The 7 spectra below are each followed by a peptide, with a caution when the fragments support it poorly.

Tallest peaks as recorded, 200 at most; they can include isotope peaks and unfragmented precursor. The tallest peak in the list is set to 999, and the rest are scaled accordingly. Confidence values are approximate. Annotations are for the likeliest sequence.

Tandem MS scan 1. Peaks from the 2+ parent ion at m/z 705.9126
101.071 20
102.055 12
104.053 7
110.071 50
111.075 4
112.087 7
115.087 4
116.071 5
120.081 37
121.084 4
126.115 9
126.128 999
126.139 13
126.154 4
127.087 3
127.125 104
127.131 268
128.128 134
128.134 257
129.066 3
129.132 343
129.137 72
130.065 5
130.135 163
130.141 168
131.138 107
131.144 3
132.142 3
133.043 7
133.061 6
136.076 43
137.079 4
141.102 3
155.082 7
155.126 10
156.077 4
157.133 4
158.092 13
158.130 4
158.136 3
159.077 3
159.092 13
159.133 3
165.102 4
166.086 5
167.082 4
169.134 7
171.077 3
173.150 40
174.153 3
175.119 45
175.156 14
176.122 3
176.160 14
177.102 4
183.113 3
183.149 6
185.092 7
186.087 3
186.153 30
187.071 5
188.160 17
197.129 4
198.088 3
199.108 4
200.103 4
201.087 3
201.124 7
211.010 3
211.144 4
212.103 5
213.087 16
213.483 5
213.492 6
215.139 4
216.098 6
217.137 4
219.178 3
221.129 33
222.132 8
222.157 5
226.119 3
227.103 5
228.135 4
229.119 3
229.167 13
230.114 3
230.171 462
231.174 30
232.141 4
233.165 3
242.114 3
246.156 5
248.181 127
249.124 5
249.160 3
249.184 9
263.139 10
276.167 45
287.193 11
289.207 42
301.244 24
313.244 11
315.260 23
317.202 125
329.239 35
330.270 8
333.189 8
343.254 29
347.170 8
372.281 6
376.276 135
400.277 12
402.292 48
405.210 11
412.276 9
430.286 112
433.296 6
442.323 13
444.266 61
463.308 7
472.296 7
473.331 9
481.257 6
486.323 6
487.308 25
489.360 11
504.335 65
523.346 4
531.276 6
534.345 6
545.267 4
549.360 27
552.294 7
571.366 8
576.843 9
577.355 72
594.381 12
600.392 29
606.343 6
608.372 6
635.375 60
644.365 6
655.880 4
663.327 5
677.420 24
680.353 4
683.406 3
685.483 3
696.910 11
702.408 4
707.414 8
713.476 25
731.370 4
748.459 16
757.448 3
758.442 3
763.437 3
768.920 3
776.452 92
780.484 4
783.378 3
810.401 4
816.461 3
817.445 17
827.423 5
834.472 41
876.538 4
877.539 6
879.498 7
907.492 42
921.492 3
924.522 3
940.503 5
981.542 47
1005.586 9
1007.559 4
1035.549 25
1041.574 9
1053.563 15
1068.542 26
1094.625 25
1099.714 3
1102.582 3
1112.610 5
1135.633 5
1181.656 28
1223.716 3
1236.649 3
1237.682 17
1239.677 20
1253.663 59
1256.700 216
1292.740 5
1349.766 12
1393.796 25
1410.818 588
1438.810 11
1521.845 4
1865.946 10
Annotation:
tag reporter	126.128
precursor	1410.818
cleaved tag	230.171
tag reporter	129.132
tag reporter	127.131
tag reporter	128.134
tag reporter	130.141
tag reporter	130.135
y1	376.276
tag reporter	128.128
b1	317.202
b2	430.286
tag reporter	131.138
tag reporter	127.125
b5	776.452
b3	577.355
tag reporter	129.137
y2	504.335
y3	635.375
a2	402.292
y6	981.542
a1	289.207
b6	907.492
y5	834.472
F immonium	120.081
cleaved tag 13C	231.174
a3	549.360
y2-NH3	487.308
y7	1094.625
b7	1035.549
Q immonium	101.071
y5-NH3	817.445
a5	748.459
precursor-H2O^2+	696.910
b2-H2O	412.276
tag reporter	126.115
internal-FQA	347.170
a6	879.498
M immonium	104.053
y2-H2O	486.323
F immonium 13C	121.084
a7	1007.559
tag reporter	131.144
tag reporter 13C	132.142
b5-H2O	758.442
Rank 1: [TMT6plex]-SLFQAMQK[TMT6plex], probability 99%
PTMs: a TMT 6/10/11-plex tag on the N-terminus and a TMT 6/10/11-plex tag on K8
Explained intensity: 72%
Measured neutral mass: 1409.811 Da
Order not shown by the fragments: Q4-A5

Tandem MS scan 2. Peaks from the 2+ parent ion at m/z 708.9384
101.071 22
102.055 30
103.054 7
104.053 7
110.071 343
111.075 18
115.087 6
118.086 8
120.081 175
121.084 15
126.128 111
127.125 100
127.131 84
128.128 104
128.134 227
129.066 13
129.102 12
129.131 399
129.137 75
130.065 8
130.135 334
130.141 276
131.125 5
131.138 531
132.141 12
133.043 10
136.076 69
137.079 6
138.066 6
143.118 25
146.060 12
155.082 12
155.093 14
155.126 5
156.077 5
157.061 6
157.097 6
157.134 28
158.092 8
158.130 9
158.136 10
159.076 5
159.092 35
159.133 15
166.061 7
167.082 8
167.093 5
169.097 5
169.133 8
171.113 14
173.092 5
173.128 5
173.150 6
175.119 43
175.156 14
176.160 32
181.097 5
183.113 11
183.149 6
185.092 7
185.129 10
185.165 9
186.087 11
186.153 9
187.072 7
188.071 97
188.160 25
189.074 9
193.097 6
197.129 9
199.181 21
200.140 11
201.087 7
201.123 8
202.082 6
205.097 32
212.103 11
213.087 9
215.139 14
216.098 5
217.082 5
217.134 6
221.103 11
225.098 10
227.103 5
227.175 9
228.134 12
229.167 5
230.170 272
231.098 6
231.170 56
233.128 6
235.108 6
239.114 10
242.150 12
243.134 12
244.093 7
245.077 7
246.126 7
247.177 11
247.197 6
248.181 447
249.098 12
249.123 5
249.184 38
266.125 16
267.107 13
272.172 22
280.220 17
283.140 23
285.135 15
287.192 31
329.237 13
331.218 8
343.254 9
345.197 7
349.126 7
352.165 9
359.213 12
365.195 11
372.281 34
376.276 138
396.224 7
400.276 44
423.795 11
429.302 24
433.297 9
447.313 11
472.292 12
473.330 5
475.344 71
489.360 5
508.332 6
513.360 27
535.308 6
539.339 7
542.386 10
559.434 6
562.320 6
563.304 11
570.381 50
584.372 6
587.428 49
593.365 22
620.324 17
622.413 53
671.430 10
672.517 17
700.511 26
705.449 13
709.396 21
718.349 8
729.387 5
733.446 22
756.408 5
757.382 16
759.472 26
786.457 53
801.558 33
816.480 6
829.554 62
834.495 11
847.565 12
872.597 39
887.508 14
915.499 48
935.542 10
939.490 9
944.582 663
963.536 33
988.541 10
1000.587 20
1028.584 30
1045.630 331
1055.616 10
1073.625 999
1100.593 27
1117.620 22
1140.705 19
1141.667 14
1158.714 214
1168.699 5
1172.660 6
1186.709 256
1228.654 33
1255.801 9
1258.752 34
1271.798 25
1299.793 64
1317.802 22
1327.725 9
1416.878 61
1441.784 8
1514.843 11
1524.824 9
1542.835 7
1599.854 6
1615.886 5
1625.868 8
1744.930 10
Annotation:
b5	1073.625
b4	944.582
tag reporter	131.138
tag reporter	129.131
tag reporter	130.135
a5	1045.630
tag reporter	130.141
cleaved tag	230.170
b6	1186.709
tag reporter	128.134
a6	1158.714
tag reporter	126.128
tag reporter	128.128
tag reporter	127.125
tag reporter	127.131
tag reporter	129.137
b7	1299.793
b3	829.554
precursor	1416.878
y2	231.170
b1	587.428
a3	801.558
E immonium	102.055
b2	700.511
a7	1271.798
a2	672.517
tag reporter 13C	132.141
b5-H2O	1055.616
y1	118.086
a1	559.434
b6-H2O	1168.699
Rank 1: [TMT6plex]-K[TMT6plex]LEDEILV, probability 99%
PTMs: a TMT 6/10/11-plex tag on the N-terminus and a TMT 6/10/11-plex tag on K1
Explained intensity: 61%
From protein: Myosin-11 (MYH11, P35749)
Taxon: Homo sapiens
Measured neutral mass: 1415.862 Da
Order not shown by the fragments: none

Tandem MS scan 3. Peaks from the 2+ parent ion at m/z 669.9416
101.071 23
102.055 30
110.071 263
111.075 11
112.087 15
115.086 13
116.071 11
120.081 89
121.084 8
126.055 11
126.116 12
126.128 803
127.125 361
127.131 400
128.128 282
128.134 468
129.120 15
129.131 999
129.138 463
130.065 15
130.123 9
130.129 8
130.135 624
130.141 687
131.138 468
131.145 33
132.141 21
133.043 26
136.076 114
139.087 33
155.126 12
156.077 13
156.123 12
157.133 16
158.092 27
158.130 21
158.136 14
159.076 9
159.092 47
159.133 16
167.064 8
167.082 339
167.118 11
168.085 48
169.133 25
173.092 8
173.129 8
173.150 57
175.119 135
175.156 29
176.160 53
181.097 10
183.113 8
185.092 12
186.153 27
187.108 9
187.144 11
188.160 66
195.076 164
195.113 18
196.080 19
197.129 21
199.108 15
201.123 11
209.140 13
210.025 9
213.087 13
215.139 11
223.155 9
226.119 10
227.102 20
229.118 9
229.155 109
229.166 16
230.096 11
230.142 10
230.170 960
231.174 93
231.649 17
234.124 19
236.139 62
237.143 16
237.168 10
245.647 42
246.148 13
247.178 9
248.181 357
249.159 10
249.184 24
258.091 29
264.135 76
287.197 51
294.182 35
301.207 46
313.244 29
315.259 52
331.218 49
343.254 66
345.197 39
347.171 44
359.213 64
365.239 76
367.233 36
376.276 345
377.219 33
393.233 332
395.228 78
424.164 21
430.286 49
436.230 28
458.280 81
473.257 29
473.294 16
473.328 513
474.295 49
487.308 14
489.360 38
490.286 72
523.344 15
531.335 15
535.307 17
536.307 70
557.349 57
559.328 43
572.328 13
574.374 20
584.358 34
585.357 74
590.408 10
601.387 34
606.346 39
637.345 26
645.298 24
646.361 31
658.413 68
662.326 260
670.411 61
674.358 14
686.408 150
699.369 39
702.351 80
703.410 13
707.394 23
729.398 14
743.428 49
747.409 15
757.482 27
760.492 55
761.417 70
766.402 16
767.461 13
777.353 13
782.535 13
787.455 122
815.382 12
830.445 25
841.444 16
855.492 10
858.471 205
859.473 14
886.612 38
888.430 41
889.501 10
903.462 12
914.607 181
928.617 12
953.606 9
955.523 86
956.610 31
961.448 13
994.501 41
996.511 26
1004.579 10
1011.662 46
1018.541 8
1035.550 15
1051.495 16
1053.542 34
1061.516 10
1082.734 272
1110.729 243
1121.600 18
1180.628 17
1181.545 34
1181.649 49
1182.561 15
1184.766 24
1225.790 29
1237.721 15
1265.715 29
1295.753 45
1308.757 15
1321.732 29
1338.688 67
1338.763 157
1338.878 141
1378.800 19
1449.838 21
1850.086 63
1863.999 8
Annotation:
tag reporter	129.131
cleaved tag	230.170
tag reporter	126.128
tag reporter	130.141
tag reporter	130.135
tag reporter	128.134
tag reporter	131.138
tag reporter	129.138
tag reporter	127.131
tag reporter	127.125
tag reporter	128.128
a6	1082.734
b6	1110.729
b4	914.607
precursor	1338.878
y2	229.155
cleaved tag 13C	231.174
b2	458.280
b1	359.213
b3	557.349
a1	331.218
a2	430.286
b5	1011.662
a4	886.612
tag reporter	131.145
E immonium	102.055
tag reporter 13C	132.141
y5	782.535
tag reporter	126.116
tag reporter	130.129
Rank 1: [TMT6plex]-EVVK[TMT6plex]PVPI, probability 45%
Measured neutral mass: 1337.869 Da

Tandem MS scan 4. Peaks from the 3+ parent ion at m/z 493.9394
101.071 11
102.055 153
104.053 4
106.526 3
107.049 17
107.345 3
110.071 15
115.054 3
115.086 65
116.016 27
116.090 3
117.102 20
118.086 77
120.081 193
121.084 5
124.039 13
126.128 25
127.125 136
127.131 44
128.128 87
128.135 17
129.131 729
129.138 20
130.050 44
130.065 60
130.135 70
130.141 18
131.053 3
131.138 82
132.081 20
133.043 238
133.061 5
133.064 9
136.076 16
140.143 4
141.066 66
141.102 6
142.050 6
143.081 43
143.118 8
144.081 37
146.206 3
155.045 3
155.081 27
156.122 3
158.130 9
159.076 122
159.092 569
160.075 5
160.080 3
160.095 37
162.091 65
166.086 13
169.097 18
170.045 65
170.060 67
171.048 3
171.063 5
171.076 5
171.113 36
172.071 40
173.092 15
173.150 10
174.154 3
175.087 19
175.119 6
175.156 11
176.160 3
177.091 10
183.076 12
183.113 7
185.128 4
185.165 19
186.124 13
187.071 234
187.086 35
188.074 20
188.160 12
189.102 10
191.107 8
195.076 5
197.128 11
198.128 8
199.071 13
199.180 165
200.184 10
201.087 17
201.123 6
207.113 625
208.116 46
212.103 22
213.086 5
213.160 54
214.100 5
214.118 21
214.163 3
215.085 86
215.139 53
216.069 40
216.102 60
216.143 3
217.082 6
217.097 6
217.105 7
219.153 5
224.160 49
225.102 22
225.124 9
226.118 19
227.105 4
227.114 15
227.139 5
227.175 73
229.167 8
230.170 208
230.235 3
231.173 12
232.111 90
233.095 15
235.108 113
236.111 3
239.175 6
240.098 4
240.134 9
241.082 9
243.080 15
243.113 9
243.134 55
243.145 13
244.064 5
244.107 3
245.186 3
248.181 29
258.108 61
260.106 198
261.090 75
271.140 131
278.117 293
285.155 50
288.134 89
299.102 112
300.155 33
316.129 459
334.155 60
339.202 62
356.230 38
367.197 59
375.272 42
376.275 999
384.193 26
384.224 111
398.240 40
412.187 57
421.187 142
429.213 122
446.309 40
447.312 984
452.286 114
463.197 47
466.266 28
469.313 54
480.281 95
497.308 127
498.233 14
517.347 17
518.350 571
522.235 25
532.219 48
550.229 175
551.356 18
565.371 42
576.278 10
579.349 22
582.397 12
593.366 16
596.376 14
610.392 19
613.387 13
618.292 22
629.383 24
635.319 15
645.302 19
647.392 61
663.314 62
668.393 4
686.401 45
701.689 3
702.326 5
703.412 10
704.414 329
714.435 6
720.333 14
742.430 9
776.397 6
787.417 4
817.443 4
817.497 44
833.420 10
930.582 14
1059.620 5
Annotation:
y1	376.275
y2	447.312
tag reporter	129.131
a2	207.113
y3	518.350
W immonium	159.092
internal-WE	316.129
y5	704.414
internal-GE	187.071
cleaved tag	230.170
F immonium	120.081
b4	550.229
internal-LI-CO	199.180
E immonium	102.055
b3	421.187
tag reporter	127.125
internal-WEL	429.213
internal-GE-CO	159.076
b2	235.108
internal-WE-CO	288.134
tag reporter	128.128
tag reporter	131.138
internal-LI	227.175
tag reporter	130.135
internal-AA-CO	115.086
b5	663.314
internal-GEA	258.108
y4	647.392
internal-FW	334.155
internal-EL	243.134
internal-EL-CO	215.139
y2^2+	224.160
b4-H2O	532.219
internal-FWE	463.197
a2 13C	208.116
y5-H2O	686.401
tag reporter	127.131
y6	817.497
internal-AA	143.081
W immonium 13C	160.095
internal-IG	171.113
internal-IGE	300.155
a4	522.235
tag reporter	126.128
y4-H2O	629.383
internal-GE 13C	188.074
tag reporter	129.138
b5-H2O	645.302
tag reporter	130.141
internal-EA	201.087
tag reporter	128.135
a5	635.319
internal-EA-CO	173.092
y7	930.582
cleaved tag 13C	231.173
internal-EA-H2O	183.076
internal-FWEL	576.278
internal-LI-CO 13C	200.184
b7	833.420
internal-EL-H2O	225.124
internal-IG-CO	143.118
b2-H2O	217.097
b6	776.397
F immonium 13C	121.084
y8	1059.620
internal-GEA-H2O	240.098
internal-EL-CO 13C	216.143
internal-AA-CO 13C	116.090
internal-GE-CO 13C	160.080
b2 13C	236.111
Rank 1: SFWELIGEAAK[TMT6plex], probability 99%
PTMs: a TMT 6/10/11-plex tag on K11
Explained intensity: 69%
From protein: Protein S100-A14 (S100A14, Q9HCY8)
Taxon: Homo sapiens
Measured neutral mass: 1478.796 Da
Order not shown by the fragments: S1-F2

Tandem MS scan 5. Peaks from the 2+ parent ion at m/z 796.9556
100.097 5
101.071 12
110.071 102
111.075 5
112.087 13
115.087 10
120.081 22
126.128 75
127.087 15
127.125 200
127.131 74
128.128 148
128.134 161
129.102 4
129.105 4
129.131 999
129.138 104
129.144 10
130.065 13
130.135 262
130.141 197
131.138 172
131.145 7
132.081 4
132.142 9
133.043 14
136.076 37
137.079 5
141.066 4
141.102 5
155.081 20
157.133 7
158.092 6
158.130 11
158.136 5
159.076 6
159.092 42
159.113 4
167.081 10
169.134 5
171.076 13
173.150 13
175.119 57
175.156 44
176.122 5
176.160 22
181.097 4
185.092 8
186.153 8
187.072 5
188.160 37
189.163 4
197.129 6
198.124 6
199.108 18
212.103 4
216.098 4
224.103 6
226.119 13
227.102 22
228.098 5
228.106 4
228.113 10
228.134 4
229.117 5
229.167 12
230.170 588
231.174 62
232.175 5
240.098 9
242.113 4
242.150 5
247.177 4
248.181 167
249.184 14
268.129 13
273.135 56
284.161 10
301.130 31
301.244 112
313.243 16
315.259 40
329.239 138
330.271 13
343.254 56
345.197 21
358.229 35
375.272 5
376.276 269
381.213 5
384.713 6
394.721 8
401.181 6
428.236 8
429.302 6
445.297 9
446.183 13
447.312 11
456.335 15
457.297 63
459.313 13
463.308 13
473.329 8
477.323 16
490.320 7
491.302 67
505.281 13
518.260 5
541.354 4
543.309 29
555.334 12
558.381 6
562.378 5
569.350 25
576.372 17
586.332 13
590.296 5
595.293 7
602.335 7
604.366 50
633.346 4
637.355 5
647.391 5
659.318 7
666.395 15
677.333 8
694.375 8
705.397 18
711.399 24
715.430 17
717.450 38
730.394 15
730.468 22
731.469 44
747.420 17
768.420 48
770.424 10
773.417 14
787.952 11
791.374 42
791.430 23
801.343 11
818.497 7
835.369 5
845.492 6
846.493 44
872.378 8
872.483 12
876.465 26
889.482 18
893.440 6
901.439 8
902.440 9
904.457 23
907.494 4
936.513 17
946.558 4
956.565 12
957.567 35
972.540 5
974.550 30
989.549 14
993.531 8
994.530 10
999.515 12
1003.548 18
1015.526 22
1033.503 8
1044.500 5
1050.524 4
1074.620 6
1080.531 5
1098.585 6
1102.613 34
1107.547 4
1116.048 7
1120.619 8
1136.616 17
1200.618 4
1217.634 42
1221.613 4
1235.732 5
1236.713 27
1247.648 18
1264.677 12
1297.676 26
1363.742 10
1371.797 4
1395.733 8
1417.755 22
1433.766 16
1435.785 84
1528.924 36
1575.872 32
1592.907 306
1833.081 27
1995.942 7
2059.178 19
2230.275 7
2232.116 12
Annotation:
tag reporter	129.131
cleaved tag	230.170
precursor	1592.907
y1	376.276
tag reporter	130.135
tag reporter	127.125
tag reporter	130.141
tag reporter	131.138
tag reporter	128.134
tag reporter	128.128
b1	329.239
a1	301.244
tag reporter	129.138
tag reporter	126.128
tag reporter	127.131
y2	491.302
b2	457.297
cleaved tag 13C	231.174
b3	604.366
b5	846.493
b8	1217.634
b4	717.450
b7	1102.613
b6	974.550
y5	876.465
F immonium	120.081
y8-NH3	1247.648
a3	576.372
y7	1136.616
y4	747.420
y4-NH3	730.394
y6	989.549
Q immonium	101.071
y8	1264.677
precursor-H2O^2+	787.952
tag reporter	129.144
tag reporter 13C	132.142
tag reporter	131.145
y3-NH3	602.335
a5	818.497
a7	1074.620
a2	429.302
internal-QFLE	518.260
cleaved tag 13C2	232.175
a6	946.558
b8-NH3	1200.618
Rank 1: [TMT6plex]-VQFLEQQN[Deamidated]K[TMT6plex], probability 99%
PTMs: a TMT 6/10/11-plex tag on the N-terminus, deamidation on N8 and a TMT 6/10/11-plex tag on K9
Explained intensity: 65%
From protein: Keratin, type II cytoskeletal 4 (KRT4, P19013)
Taxon: Homo sapiens
Measured neutral mass: 1591.897 Da
Order not shown by the fragments: none

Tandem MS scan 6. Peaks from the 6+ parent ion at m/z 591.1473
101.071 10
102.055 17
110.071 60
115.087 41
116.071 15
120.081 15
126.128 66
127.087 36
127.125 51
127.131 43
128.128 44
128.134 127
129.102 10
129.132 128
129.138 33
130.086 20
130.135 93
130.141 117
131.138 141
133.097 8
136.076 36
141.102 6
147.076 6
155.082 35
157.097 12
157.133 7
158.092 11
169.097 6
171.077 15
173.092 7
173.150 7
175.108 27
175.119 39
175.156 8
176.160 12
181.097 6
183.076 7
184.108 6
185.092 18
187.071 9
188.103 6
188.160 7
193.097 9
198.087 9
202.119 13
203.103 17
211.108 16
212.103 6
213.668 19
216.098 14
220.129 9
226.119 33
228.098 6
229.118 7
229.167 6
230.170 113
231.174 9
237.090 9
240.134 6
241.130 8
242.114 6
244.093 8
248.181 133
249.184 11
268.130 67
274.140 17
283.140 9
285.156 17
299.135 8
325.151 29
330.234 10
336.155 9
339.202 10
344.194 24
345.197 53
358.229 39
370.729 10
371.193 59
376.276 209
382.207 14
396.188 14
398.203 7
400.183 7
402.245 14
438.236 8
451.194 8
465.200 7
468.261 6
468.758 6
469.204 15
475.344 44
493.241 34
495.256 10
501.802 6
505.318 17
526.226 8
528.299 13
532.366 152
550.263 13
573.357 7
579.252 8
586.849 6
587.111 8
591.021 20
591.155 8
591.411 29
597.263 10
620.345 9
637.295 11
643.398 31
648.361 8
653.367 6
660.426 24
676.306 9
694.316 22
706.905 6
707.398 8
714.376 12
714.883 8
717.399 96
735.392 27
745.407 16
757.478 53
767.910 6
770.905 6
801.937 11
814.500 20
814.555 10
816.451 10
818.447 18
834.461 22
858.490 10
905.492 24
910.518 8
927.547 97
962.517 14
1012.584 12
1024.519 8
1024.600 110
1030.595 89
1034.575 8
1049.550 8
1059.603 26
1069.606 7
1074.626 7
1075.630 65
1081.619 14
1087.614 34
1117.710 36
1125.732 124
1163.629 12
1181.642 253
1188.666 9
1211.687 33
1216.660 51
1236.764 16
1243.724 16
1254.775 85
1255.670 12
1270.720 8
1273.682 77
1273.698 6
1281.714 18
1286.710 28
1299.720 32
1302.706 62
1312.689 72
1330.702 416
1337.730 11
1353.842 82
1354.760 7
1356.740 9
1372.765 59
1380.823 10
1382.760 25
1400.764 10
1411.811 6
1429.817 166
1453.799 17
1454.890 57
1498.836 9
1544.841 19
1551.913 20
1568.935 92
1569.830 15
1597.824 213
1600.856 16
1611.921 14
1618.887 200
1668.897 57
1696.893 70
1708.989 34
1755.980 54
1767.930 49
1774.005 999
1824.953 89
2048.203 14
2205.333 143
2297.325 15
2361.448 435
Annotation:
b13	1597.824
y1	376.276
y3	532.366
tag reporter	131.138
tag reporter	129.132
tag reporter	128.134
tag reporter	130.141
cleaved tag	230.170
y8	1024.600
y7	927.547
tag reporter	130.135
b16	1824.953
b14	1696.893
tag reporter	126.128
a14	1668.897
y5	757.478
tag reporter	127.125
b15	1767.930
y2	475.344
tag reporter	128.128
tag reporter	127.131
b2	358.229
tag reporter	129.138
y4-NH3	643.398
y4	660.426
y6	814.500
E immonium	102.055
y15-H2O^2+	745.407
a13	1569.830
y28^3+	962.517
y9	1081.619
b4	528.299
b11^2+	714.376
y5-NH3^2+	370.729
a2	330.234
Q immonium	101.071
cleaved tag 13C	231.174
b9-H2O^2+	620.345
b11^2+ 13C	714.883
y22-NH3^2+	1049.550
y7-NH3	910.518
b12^2+	770.905
Rank 1: [TMT6plex]-GAP[Oxidation]GEK[TMT6plex]GEGGP[Oxidation]P[Oxidation]GVAGPP[Oxidation]GGSGPAGPP[Oxidation]GPQGVK[TMT6plex], probability 65%
Measured neutral mass: 3540.840 Da

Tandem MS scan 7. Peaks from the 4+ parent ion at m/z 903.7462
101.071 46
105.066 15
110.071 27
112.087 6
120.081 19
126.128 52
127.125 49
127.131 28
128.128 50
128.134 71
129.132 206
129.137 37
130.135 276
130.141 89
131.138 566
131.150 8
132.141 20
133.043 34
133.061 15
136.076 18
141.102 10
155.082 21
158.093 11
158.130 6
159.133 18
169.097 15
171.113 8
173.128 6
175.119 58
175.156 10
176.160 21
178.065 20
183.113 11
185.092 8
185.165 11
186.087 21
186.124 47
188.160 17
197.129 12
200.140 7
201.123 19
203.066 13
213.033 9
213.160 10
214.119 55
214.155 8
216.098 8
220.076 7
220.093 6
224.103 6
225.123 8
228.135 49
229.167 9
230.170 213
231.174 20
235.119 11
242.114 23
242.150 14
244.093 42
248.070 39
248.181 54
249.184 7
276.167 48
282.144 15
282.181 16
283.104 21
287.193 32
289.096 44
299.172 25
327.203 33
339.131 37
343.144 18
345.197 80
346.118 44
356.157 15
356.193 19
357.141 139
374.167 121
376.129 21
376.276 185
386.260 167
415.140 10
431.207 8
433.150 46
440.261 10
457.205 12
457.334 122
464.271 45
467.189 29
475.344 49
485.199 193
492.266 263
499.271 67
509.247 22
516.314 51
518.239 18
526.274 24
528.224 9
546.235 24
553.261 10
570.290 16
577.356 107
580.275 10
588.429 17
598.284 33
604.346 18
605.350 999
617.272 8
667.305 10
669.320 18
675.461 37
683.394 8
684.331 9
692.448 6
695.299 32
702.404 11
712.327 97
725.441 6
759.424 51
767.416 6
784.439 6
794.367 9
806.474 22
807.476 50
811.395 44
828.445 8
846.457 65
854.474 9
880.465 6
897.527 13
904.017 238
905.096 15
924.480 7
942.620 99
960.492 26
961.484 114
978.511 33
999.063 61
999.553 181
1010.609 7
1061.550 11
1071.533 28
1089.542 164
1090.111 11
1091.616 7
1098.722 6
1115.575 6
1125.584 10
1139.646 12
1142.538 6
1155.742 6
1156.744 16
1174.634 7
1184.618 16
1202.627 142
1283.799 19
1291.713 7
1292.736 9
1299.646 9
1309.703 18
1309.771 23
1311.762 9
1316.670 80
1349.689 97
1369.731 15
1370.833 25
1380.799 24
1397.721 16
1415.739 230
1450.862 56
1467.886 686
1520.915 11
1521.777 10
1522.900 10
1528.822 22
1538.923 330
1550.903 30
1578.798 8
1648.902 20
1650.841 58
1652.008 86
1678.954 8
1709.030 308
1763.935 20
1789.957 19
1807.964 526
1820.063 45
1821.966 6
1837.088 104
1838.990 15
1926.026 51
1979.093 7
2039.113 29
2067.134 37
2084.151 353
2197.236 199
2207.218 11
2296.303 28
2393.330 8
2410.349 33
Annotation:
b3	605.350
y12	1467.886
tag reporter	131.138
y18	2084.151
y13	1538.923
y15	1709.030
tag reporter	130.135
b2	492.266
b11	1415.739
cleaved tag	230.170
tag reporter	129.132
y19	2197.236
internal-PGSDQ	485.199
y1	376.276
y5-NH3^2+	386.260
b8	1089.542
b9	1202.627
internal-PGSD	357.141
y2-H2O	457.334
b7	961.484
a3	577.356
y16	1837.088
y7	942.620
tag reporter	130.141
y14	1652.008
b1	345.197
b10	1316.670
tag reporter	128.134
b6	846.457
y17^2+	999.063
y12-NH3	1450.862
internal-NV	214.119
tag reporter	126.128
b5	759.424
tag reporter	128.128
tag reporter	127.125
internal-LN	228.135
y2	475.344
internal-NV-CO	186.124
internal-SC[Carbamidomethyl]QG	433.150
Q immonium	101.071
a2	464.271
y16-NH3	1820.063
internal-C[Carbamidomethyl]QG	346.118
internal-C[Carbamidomethyl]Q	289.096
internal-DQ	244.093
internal-SC[Carbamidomethyl]	248.070
y4	675.461
tag reporter	129.137
y18-NH3	2067.134
C(cam) immonium	133.043
y21	2410.349
internal-LNV	327.203
internal-PGSDQL	598.284
y20	2296.303
b8-H2O	1071.533
tag reporter	127.131
y11	1370.833
internal-QGL	299.172
internal-PSQGR	526.274
internal-PGS	242.114
b12	1528.822
internal-SC[Carbamidomethyl]Q	376.129
internal-PG	155.082
internal-QG	186.087
tag reporter 13C	132.141
cleaved tag 13C	231.174
y10	1283.799
F immonium	120.081
internal-QLN	356.193
internal-IS	201.123
y3	588.429
internal-LAP	282.181
b9-H2O	1184.618
b11-H2O	1397.721
internal-AP	169.097
internal-QL	242.150
internal-SD	203.066
y20-H2O^2+	1139.646
internal-VI-CO	185.165
y13-H2O	1520.915
a8	1061.550
b4	702.404
internal-QG-CO	158.093
y19-H2O^2+	1090.111
internal-IS-H2O	183.113
internal-AP-CO	141.102
internal-VI	213.160
b10-NH3	1299.646
y21-NH3	2393.330
internal-PS	185.092
internal-QL-CO	214.155
tag reporter	131.150
internal-SQ	216.098
b6-H2O	828.445
internal-GL	171.113
a9	1174.634
internal-LN-CO	200.140
y17-H2O	1979.093
internal-SC[Carbamidomethyl]-CO	220.076
R-NH3 immonium	112.087
y9	1155.742
y12-H2O^2+	725.441
internal-PGS-H2O	224.103
internal-IS-CO	173.128
y8	1098.722
Rank 1: [TMT6plex]-DFIPGSDQLNVISC[Carbamidomethyl]QGLAPSQGRPGLSLVK[TMT6plex], probability 99%
PTMs: a TMT 6/10/11-plex tag on the N-terminus, carbamidomethylation on C14 and a TMT 6/10/11-plex tag on K30
Explained intensity: 75%
From protein: Collagen alpha-1(VI) chain (COL6A1, P12109)
Taxon: Homo sapiens
Measured neutral mass: 3610.956 Da
Order not shown by the fragments: P24-L26

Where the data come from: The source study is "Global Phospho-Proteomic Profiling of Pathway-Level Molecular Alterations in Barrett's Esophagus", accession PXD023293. Organism of origin: Homo sapiens. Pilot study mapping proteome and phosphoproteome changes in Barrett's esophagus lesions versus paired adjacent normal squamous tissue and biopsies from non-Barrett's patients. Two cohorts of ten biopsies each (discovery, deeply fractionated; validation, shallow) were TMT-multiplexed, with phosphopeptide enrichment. The digesting enzyme was trypsin. MS used: Q Exactive HF-X. Note that fragments of known charge are reported as if singly charged.